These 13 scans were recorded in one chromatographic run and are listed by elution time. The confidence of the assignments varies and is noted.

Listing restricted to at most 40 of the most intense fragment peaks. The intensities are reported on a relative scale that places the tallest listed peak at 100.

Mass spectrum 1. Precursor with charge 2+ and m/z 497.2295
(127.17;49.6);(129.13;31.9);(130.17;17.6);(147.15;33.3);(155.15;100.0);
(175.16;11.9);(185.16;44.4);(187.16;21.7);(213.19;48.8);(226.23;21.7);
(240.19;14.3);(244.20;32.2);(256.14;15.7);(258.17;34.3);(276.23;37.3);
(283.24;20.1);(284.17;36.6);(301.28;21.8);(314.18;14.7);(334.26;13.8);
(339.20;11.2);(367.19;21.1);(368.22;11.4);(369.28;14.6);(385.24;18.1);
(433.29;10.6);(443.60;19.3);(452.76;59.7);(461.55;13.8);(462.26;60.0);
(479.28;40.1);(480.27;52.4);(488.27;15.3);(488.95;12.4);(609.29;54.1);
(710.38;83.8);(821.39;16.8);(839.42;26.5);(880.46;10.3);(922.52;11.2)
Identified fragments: none made
Putative IDs: no reliable match

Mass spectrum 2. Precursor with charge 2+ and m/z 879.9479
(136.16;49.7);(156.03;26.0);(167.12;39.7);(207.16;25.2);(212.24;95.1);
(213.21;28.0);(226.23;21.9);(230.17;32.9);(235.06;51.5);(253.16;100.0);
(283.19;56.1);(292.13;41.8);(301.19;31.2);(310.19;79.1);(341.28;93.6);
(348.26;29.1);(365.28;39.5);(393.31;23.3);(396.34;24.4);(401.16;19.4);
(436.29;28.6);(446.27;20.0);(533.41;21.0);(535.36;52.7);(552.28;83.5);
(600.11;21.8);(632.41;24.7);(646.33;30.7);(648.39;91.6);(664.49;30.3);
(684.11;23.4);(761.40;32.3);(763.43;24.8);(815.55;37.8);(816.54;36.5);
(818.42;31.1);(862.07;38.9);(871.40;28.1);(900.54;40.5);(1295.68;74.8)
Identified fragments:
156.03	y(1) +H
253.16	y(2) +P
535.36	y(4) +PK[+57.0215]
664.49	y(5) +E
763.43	y(6) +V
900.54	y(7) +H
600.11	y(10)^2 +GQL
1295.68	y(11) +P
648.39	y(11)^2
684.11	y(12)^2 +A
230.17	b(3) +GTA
393.31	b(4) +Y
212.24	b(3)-H2O
446.27	b(5)-H2O
365.28	a(4)
436.29	a(5)
533.41	a(6)
136.16	Imm-Y
Putative IDs:
1. GTAYAPGQLHVEPK[+57.0215]PH [medium]
2. GTAYAPGQLHVEPKPH[+57.0215] [very low]
Positional isomers that this scan does not fully resolve.

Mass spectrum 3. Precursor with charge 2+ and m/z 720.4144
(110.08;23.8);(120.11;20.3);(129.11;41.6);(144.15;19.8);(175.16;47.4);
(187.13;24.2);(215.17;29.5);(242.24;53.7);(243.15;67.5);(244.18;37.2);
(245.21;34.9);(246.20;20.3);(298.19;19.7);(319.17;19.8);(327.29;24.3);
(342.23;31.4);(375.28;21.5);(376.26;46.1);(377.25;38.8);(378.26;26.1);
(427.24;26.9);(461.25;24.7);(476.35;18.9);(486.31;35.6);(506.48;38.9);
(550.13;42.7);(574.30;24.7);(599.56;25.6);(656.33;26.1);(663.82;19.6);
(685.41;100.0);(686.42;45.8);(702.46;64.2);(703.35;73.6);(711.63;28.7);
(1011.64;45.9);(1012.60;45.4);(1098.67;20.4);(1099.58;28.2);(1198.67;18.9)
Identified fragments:
175.16	y(1) +R
685.41	y(6)
1011.64	y(9) +PTK
506.48	y(9)^2
1098.67	y(10) +S
550.13	y(10)^2
599.56	y(11)^2 +V
663.82	y(12)^2 +Q[+0.9840]
243.15	b(2) +IQ[+0.9840]
342.23	b(3) +V
215.17	a(2)
711.63	parent-H2O^2
686.42	y(6)+i
Putative IDs:
1. IQ[+0.9840]VSPTKPLATQR [medium]
2. IQVSPTKPLATQ[+0.9840]R [very low]
Positional isomers that this scan does not fully resolve.

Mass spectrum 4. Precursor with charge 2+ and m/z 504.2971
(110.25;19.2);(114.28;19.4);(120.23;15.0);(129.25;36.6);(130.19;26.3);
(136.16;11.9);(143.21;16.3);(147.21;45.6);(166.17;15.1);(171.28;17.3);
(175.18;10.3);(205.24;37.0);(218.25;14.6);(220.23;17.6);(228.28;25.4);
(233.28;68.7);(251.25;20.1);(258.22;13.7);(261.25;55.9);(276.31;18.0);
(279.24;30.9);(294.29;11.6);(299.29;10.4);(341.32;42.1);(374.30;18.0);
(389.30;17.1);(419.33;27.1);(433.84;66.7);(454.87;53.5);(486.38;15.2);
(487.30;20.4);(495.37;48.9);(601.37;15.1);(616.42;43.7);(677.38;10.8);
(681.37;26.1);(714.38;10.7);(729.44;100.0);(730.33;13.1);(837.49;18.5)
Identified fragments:
147.21	y(1) +K
276.31	y(2) +E
389.30	y(3) +L
616.42	y(5) +IN
729.44	y(6) +I
433.84	y(7)^2 +H
279.24	b(2) +[+42.0106]-VH
129.25	y(1)-H2O
258.22	y(2)-H2O
486.38	y(4)-NH3
261.25	b(2)-H2O
374.30	b(3)-H2O
487.30	b(4)-H2O
601.37	b(5)-H2O
114.28	a(1)
251.25	a(2)
495.37	parent-H2O^2
110.25	Imm-H
730.33	y(6)+i
Putative IDs:
1. [+42.0106]-VHIINLEK [fairly high]
Mods: acetylation on the N-terminus; Calculated mass: 1006.5811 Da; Share of listed intensity explained: 56%; Order not fixed by the main ion series: I4-N5

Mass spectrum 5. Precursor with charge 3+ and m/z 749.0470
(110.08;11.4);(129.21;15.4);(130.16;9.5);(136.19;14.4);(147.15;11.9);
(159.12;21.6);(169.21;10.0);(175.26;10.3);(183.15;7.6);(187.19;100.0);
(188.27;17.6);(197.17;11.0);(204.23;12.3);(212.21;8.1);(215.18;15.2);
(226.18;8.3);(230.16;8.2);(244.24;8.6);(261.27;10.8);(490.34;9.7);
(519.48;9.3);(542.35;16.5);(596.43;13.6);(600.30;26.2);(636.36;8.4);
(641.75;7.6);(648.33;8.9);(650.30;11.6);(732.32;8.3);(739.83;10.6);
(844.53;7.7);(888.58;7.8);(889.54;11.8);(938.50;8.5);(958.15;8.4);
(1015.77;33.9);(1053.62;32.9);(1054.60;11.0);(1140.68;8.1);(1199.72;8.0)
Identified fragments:
147.15	y(1) +K
204.23	y(2) +G
159.12	y(3)^2 +I
542.35	y(6) +PGA
519.48	y(11)^2
596.43	y(13)^2 +PG
1053.62	b(9)
129.21	y(1)-H2O
187.19	y(2)-NH3
244.24	a(2)
938.50	b(8) or y(19)^2
110.08	Imm-H
1054.60	b(9)+i
Putative IDs:
1. DRPIVIMLDPGHGGEDPGAIGK as its M+1 isotope [medium]

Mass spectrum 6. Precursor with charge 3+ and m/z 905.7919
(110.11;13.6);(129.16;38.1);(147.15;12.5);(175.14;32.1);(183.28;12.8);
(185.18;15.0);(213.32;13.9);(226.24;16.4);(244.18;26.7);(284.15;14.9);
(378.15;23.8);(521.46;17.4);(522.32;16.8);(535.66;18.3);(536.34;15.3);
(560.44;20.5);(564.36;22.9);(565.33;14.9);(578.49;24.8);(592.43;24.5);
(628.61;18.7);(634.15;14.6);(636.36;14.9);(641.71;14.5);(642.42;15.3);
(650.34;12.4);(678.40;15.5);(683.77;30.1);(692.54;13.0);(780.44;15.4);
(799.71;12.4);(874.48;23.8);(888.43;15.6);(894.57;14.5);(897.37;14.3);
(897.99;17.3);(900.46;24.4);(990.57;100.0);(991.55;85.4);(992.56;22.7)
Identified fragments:
175.14	y(1) +R
564.36	y(4) +EFI
780.44	y(6) +TD
990.57	y(8) +PI
650.34	b(6)
592.43	b(10)^2
641.71	b(11)^2 +V
692.54	b(12)^2 +T
799.71	b(14)^2 +VD
110.11	Imm-H
Putative IDs:
1. [+26.0157]-AGNDHEKEYLVTVDKPITDEFIR [medium]

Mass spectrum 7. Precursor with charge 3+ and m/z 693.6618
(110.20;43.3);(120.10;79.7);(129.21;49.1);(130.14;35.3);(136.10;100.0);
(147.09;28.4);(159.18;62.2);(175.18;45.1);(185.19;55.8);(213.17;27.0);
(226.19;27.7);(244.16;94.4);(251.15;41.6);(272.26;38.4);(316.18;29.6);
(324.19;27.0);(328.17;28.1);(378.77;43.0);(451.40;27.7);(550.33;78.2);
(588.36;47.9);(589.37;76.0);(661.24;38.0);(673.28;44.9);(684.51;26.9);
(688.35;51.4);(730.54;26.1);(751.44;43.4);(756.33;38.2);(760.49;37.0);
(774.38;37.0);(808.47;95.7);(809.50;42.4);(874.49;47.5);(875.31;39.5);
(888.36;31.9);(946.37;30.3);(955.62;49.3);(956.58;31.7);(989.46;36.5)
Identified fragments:
175.18	y(1) +R
589.37	y(4) +NWN
688.35	y(5) +V
874.49	y(6) +W
989.46	y(7) +D
272.26	b(2) +RD
673.28	b(6)
774.38	b(7) +T
328.17	b(6)-H2O^2
756.33	b(7)-H2O
129.21	a(1)
244.16	a(2)
159.18	Imm-W
Putative IDs:
1. RDDASQTLTTDWVNWNR as its M+1 isotope [high]
Mods: none; Calculated mass: 2076.9613 Da; Share of listed intensity explained: 35%; Order not fixed by the main ion series: R1-D2, D3-Q6, L8-T10, N14-N16

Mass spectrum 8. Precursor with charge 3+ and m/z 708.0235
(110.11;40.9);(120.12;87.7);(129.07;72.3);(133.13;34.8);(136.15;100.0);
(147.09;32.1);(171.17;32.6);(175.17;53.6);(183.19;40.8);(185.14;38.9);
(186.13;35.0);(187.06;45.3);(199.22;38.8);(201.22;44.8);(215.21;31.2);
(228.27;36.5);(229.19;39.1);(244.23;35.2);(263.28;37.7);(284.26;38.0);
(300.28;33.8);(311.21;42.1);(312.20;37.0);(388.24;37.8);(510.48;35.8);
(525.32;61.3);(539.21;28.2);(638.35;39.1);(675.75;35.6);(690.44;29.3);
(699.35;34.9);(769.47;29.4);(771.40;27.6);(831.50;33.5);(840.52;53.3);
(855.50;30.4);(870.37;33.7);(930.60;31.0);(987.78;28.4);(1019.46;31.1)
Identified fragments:
175.17	y(1) +R
388.24	y(4) +AAA
525.32	y(5) +H
263.28	y(5)^2
638.35	y(6) +L
769.47	y(7) +M
840.52	y(8) +A
987.78	y(17)^2
1019.46	b(8)
510.48	b(8)^2
110.11	Imm-H
120.12	Imm-F
136.15	Imm-Y
Putative IDs:
1. FSEERLQEYVAMLHAAAR as its M+1 isotope [fairly high]
Mods: none; Calculated mass: 2120.0473 Da; Share of listed intensity explained: 39%; Order not fixed by the main ion series: S2-E8, Y9-V10

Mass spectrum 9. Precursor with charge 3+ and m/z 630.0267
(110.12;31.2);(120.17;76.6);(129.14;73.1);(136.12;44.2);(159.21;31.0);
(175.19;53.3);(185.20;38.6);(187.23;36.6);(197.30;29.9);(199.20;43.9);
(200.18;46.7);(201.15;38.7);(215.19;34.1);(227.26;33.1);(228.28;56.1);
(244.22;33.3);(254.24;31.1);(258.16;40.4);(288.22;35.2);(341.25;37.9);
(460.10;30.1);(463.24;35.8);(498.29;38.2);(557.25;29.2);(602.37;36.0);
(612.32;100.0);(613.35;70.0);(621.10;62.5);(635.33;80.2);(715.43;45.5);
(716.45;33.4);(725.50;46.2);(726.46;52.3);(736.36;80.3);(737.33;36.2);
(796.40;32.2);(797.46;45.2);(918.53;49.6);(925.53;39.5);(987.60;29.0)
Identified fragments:
463.24	y(5)
635.33	y(7) +GD
736.36	y(8) +T
557.25	b(5)
715.43	b(7) +SA
925.53	b(9) +PL
129.14	y(1)-H2O
737.33	y(8)+i
Putative IDs:
1. KLAMLSAPLLITGDTGTGK as its M+1 isotope [fairly high]
Mods: none; Calculated mass: 1886.0547 Da; Share of listed intensity explained: 23%; Order not fixed by the main ion series: K1-L5, S6-A7, P8-L9, G13-D14, T15-K19

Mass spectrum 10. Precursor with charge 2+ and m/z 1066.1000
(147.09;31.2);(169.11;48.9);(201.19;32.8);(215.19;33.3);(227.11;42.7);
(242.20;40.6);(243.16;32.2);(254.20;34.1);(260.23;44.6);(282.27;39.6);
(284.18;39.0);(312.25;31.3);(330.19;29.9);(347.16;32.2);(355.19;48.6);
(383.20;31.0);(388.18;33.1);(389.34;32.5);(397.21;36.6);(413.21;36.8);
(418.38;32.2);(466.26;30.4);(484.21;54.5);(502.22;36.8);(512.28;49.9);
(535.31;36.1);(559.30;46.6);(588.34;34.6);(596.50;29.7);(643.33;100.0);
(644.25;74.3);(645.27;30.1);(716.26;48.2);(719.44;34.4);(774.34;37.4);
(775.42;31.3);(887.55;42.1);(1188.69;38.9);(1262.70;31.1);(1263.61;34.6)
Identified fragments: none made
Putative IDs: none found

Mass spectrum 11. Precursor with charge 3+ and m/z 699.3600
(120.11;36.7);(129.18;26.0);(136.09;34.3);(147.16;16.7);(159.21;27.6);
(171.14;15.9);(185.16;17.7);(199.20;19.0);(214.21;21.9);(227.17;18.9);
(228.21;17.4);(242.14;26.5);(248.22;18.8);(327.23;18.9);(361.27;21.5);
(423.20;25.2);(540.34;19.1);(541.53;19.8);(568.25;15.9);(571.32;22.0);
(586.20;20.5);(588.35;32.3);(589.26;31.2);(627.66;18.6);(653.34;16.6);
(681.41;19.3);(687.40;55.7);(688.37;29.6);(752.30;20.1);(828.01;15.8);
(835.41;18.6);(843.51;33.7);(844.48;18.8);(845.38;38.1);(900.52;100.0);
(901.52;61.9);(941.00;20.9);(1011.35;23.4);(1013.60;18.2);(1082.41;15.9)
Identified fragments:
147.16	y(1) +K
248.22	y(2) +T
361.27	y(3) +I
588.35	y(5) +NI
687.40	y(6) +V
843.51	y(8) +GV
900.52	y(9) +G
1013.60	y(10) +L
752.30	b(7)
1011.35	b(10) +GSD
1082.41	b(11) +A
571.32	y(5)-NH3 or b(6)-H2O
136.09	Imm-Y
688.37	y(6)+i
844.48	y(8)+i
901.52	y(9)+i
Putative IDs:
1. GPM[+15.9949]SSLYGSDALGGVVNIITK as its M+1 isotope [fairly high]
Mods: oxidation on M3; Calculated mass: 2094.0667 Da; Share of listed intensity explained: 50%; Order not fixed by the main ion series: G1-Y7, G8-D10, G14-V15, N17-I18

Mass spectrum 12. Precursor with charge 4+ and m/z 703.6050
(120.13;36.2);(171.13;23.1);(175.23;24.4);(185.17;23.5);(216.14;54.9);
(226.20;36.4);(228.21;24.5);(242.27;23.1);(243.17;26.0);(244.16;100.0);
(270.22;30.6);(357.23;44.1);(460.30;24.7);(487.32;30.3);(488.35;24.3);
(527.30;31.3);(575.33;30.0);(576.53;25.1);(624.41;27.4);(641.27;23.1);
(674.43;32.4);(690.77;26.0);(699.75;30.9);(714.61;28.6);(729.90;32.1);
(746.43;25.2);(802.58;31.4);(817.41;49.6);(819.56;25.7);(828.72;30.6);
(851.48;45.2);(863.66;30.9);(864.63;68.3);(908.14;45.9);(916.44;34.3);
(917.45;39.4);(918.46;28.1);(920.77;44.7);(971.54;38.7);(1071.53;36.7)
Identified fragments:
175.23	y(1) +R
487.32	y(4) +AIQ
624.41	y(5) +H
851.48	y(7) +NI
641.27	y(11)^2
828.72	y(14)^2 +N[+0.9840]FL
920.77	y(16)^2 +LA
690.77	y(18)^3 +ET
1071.53	y(19)^2 +A
714.61	y(19)^3
244.16	b(2) +NE
357.23	b(3) +L
216.14	a(2)
819.56	y(14)-H2O^2 or y(22)^3
120.13	Imm-F
Putative IDs:
1. NELNEAAETLAN[+0.9840]FLKDDANIHAIQR [low]
2. NELNEAAETLANFLKDDAN[+0.9840]IHAIQR [very low]
3. NELNEAAETLANFLKDDANIHAIQR as its M+1 isotope [very low]

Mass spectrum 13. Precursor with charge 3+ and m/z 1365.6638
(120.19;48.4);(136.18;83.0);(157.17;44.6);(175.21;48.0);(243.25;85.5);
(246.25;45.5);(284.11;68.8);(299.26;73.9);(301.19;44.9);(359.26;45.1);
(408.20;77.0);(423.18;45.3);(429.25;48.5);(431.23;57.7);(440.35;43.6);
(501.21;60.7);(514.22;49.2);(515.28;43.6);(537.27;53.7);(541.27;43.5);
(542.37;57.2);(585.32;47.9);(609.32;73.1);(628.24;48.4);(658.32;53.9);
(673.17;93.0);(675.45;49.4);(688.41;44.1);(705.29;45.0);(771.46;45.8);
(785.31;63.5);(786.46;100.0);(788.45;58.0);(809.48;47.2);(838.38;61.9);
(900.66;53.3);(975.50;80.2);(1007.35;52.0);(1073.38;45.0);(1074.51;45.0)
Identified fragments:
175.21	y(1) +R
246.25	y(2) +A
359.26	y(3) +L
609.32	y(5) +YS
838.38	y(7) +ND
975.50	y(8) +H
1074.51	y(9) +V
1007.35	y(18)^2
1073.38	y(19)^2 +M
243.25	b(2) +LE
157.17	y(1)-H2O
136.18	Imm-Y
Putative IDs:
1. LEMEGLQYSEIPM[+15.9949]LAGGNMPLMQQALSAVHNDYSLAR as its M+1 isotope [low]
2. LEMEGLQYSEIPMLAGGNM[+15.9949]PLMQQALSAVHNDYSLAR as its M+1 isotope [very low]
3. LEM[+15.9949]EGLQYSEIPMLAGGNMPLMQQALSAVHNDYSLAR as its M+1 isotope [very low]
Positional isomers that this scan does not fully resolve.

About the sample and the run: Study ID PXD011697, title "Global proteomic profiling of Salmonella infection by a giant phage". Taxon: Salmonella phage SPN3US. The sample: material: cells; medium: M9CA medium with glucose. Protease used: trypsin. Spectrometer: Orbitrap Fusion Lumos. Expect fragment mass errors of up to 0.5 m/z.